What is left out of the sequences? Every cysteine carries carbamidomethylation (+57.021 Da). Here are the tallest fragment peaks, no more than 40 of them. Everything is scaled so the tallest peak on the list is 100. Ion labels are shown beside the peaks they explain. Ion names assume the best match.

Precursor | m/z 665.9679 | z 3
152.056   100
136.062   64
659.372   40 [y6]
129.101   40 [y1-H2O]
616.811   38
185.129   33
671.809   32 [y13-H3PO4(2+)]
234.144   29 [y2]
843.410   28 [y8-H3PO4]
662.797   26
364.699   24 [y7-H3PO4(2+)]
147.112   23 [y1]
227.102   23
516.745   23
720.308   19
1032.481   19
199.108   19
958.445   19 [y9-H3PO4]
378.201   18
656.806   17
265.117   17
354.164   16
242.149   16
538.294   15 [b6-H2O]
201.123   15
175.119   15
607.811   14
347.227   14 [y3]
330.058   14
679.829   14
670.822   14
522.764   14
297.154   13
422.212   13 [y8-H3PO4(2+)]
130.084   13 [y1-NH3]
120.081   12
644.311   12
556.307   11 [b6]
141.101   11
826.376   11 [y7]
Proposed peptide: AALQTAPESADDS[Phospho]PSQLSK, 0.90
Mods: phosphorylation on S13 | Chemical formula: C79H131N22O36P | Calculated mass: 1994.8834 Da | Mass error: -0.8 ppm | Intensity explained: 34% | Cleavages seen: 6 of 18 | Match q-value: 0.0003 | Precursor neutral mass: 1994.882 Da | Order not shown by the fragments: A1-A6, P7-D12, P14-Q16

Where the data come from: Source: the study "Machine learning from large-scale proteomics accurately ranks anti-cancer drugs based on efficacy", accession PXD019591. The sample material stems from Homo sapiens. Experimental condition: material: cancer cell line. Proteolysis: trypsin. Spectrometer: Q Exactive Plus.